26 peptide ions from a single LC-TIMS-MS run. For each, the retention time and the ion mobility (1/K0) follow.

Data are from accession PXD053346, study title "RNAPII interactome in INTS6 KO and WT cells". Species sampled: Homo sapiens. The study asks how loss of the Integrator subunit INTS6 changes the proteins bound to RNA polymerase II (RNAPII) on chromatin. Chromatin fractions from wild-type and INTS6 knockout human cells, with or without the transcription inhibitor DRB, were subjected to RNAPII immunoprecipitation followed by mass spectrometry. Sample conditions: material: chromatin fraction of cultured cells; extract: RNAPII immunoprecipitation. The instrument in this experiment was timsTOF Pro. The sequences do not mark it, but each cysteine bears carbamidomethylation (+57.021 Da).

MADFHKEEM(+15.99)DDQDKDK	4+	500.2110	7.8	0.759
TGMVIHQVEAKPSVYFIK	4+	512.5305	24.5	0.860
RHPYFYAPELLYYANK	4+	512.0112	30.2	0.815
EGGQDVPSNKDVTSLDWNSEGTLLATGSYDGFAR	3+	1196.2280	34.8	1.088
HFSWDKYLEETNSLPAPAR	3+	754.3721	29.9	0.948
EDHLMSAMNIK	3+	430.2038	20.2	0.778
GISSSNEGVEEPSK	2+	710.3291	10.4	0.927
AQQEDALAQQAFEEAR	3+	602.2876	25.1	0.858
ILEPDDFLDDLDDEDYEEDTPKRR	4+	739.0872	34.0	0.883
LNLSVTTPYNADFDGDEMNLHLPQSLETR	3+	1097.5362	37.6	1.080
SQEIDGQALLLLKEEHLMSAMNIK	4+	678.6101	36.5	0.923
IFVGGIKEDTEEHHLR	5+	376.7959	15.6	0.717
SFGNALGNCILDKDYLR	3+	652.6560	30.7	0.864
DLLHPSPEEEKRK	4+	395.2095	10.8	0.755
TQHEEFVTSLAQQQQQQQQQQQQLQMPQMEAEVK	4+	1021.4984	28.3	0.934
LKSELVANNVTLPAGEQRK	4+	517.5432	18.0	0.823
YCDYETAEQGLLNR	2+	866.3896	24.4	1.056
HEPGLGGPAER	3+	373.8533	8.9	0.717
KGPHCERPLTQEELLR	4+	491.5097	13.6	0.824
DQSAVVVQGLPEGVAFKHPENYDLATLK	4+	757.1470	31.6	0.967
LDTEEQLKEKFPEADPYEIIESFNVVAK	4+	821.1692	42.2	0.892
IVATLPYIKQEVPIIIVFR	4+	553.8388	42.6	0.836
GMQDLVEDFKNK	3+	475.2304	26.3	0.767
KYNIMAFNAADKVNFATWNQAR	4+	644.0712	30.7	0.900
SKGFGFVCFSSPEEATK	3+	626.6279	27.3	0.835
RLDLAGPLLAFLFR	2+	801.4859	42.9	1.079